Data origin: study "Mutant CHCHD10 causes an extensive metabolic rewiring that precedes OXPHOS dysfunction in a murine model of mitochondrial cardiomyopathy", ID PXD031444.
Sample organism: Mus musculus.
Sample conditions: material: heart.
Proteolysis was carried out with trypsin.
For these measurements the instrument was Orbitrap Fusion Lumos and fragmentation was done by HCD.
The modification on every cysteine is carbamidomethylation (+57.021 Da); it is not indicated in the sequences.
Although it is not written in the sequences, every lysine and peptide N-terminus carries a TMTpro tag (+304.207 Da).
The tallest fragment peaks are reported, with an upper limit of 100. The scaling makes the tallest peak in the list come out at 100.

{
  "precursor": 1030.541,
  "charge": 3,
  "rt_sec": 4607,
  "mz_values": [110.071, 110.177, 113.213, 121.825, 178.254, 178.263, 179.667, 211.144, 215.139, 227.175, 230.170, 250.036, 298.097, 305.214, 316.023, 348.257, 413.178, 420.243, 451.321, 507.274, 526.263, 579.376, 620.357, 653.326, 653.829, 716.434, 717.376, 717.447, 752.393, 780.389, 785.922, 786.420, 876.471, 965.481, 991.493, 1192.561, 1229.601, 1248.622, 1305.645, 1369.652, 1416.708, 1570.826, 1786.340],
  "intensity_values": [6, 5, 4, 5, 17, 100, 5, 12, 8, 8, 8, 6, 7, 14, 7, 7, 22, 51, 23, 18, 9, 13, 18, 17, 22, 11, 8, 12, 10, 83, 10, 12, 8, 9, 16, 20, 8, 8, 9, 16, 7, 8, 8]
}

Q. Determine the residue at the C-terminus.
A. K, lysine.

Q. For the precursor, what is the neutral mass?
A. 3088.601 Da, from (m/z − 1.00728) × 3.

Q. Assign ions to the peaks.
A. 451.32 is y1 | 579.38 is y2 | 716.43 is y3 | 876.47 is y4 | 991.49 is y5 | 1570.83 is y10 | 785.92 is y10 2+ | 420.24 is b1 | 507.27 is b2 | 620.36 is b3 | 780.39 is b4 | 1192.56 is b9 | 1305.65 is b10 | 1229.60 is y7-H2O | 752.39 is a4 | 211.14 is int PL | 215.14 is int LT | 227.18 is int IL | 298.10 is int CH | 413.18 is int PSGGN | 526.26 is int PSGGNI | 110.07 is H immonium | 305.21 is tag ion | 786.42 is y10 2+ M+1

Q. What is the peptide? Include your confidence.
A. N(+0.98)SLCPSGGNILTPLLQQDCHQK
Probability correct: 0.99

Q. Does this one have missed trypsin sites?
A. Missed sites: 0.

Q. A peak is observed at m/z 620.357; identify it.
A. The identity of the m/z 620.357 peak is b3: the first 3 residues (NSL), charge 1+.

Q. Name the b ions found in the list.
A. b1, b2, b3, b4, b9 and b10.